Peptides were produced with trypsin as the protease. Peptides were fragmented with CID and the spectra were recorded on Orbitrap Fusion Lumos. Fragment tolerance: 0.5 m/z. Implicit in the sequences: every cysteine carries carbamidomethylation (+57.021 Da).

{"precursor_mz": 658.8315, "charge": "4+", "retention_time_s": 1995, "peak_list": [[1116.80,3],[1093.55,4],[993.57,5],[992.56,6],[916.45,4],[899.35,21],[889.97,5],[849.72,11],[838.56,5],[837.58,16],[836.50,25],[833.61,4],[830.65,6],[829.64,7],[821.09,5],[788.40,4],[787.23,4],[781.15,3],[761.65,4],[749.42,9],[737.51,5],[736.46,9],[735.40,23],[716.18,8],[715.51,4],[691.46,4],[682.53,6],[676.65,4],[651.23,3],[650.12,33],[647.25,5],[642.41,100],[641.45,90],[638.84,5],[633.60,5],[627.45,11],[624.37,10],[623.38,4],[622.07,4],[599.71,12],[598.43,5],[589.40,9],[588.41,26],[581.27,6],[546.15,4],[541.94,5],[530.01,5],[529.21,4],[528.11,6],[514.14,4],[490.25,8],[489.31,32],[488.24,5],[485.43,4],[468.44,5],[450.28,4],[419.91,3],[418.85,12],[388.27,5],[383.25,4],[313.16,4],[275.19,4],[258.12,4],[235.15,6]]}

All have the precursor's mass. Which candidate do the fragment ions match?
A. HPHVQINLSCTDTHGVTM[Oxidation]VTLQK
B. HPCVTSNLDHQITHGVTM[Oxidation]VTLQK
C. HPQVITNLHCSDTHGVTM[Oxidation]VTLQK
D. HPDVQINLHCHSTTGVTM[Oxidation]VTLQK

D.

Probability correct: 0.99
Fragment assignments:
- 235.15: b2
- 275.19: y2
- 388.27: y3
- 418.85: y7++
- 489.31: y4
- 490.25: y4 iso1
- 588.41: y5
- 589.40: y5 iso1
- 599.71: b16+++
- 641.45: y12++
- 642.41: y17-H2O+++
- 735.40: y6
- 736.46: y6 iso1
- 749.42: b20+++
- 821.09: b14++
- 836.50: y7
- 837.58: y7 iso1
- 849.72: b15++ or y15-H2O++
- 899.35: b16++
- 992.56: y9
- 1093.55: y10